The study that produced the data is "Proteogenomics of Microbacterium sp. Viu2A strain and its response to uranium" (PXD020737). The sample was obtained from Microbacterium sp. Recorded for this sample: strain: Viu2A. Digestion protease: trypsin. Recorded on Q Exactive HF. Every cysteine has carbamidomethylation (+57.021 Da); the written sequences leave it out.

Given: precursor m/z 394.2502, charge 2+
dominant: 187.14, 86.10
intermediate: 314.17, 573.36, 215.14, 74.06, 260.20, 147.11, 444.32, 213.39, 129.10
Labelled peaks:
- y1 +K, 147.11
- y2 +L, 260.20
- y4 +AL, 444.32
- y5 +E, 573.36
- b2 +TL, 215.14
- y1-H2O, 129.10
- a1, 74.06
- a2, 187.14
- LEA internal, 314.17
- imm(L/I), 86.10
Best hit: TLEALLK (fairly high)
Mods: none
Molecular formula: C36H66N8O11
Calculated mass: 786.4851 Da
Bond coverage: 4 of 6
Observed mass: 786.486 Da
Order not fixed by the main ion series: T1-L2, A4-L5